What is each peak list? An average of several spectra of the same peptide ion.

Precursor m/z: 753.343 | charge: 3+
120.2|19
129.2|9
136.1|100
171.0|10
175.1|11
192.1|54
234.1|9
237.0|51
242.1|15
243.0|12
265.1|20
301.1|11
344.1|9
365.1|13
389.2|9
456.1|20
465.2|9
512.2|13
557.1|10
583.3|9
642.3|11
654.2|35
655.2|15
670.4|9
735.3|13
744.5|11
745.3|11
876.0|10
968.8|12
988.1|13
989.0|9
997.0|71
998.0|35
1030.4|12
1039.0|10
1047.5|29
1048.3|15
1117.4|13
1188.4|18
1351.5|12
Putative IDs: {"YTGGQ[Deamidated]VYHYASFQTPTHGDK": "99%"}
Mods: deamidation on Q5
Formula: C102H140N26O33
Theoretical neutral mass: 2257.0076 Da
Intensity explained: 62%
Order not shown by the fragments: Y1-T2, G4-Q5, V6-Y7, F12-T14, H17-K20
Assigned peaks: immonium F = 120.2, immonium Y = 136.1, a2+ = 237.0, b2+ = 265.1, y3-H2O+ = 301.1, y4+ = 456.1, y5+ = 557.1, y6+ = 654.2, y6+ M+1 = 655.2, y13++ = 745.3, y15++ = 876.0, y17++ = 968.8, y18++ = 997.0, y9+ = 1030.4, y19-H2O++ = 1039.0, b19-H2O++ = 1047.5, y10+ = 1117.4, y11+ = 1188.4, y12+ = 1351.5

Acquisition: The sample under study is from Zea mays. Precursors were fragmented using HCD. MS2 resolution: low (0.5 m/z tolerance).